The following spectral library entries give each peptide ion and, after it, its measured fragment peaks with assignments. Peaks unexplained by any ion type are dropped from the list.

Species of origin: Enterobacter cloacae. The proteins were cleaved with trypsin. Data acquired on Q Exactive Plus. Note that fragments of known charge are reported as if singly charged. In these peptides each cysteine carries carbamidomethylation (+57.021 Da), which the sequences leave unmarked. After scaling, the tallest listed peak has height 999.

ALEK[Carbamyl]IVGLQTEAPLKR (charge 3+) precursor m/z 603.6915
143.118 ... 61 (int. GL-CO)
157.134 ... 609 (a2)
171.113 ... 46 (int. GL)
175.120 ... 173 (y1)
185.129 ... 323 (b2)
185.165 ... 67 (int. IV-CO)
213.088 ... 23 (int. TE-H2O)
213.160 ... 49 (int. IV)
215.140 ... 43 (int. LE-CO)
231.098 ... 27 (int. TE)
242.151 ... 30 (int. LQ)
243.134 ... 41 (int. LE)
270.181 ... 84 (int. IVG)
283.141 ... 102 (int. EK[Carbamyl]-H2O)
299.172 ... 36 (int. GLQ)
301.152 ... 54 (int. EK[Carbamyl])
314.172 ... 84 (b3)
339.239 ... 24 (int. PLK)
383.264 ... 19 (int. IVGL)
396.224 ... 39 (int. LEK[Carbamyl]-H2O)
414.237 ... 65 (int. LEK[Carbamyl])
416.299 ... 25 (y3)
462.768 ... 108 (y8-H2O++)
468.247 ... 91 (b4-NH3)
485.271 ... 51 (b4)
513.353 ... 431 (y4)
547.822 ... 43 (y10-H2O++)
581.332 ... 38 (b5-NH3)
584.391 ... 498 (y5)
597.357 ... 48 (y11-H2O++)
653.897 ... 28 (y12-H2O++)
695.425 ... 23 (y6-H2O)
713.433 ... 344 (y6)
737.423 ... 41 (b7-NH3)
754.448 ... 30 (b7)
797.461 ... 19 (y7-NH3)
814.481 ... 817 (y7)
924.529 ... 49 (y8-H2O)
925.518 ... 329 (y8-NH3)
942.540 ... 466 (y8)
1037.618 ... 18 (y9-H2O)
1055.621 ... 72 (y9)
1095.621 ... 157 (y10-NH3)
1112.646 ... 999 (y10)
1194.697 ... 123 (y11-NH3)
1211.714 ... 774 (y11)
1324.799 ... 377 (y12)
1478.878 ... 153 (y13-NH3)
1495.897 ... 54 (y13)
1607.917 ... 201 (y14-NH3)
1624.942 ... 48 (y14)
Confidence in the match: 0.90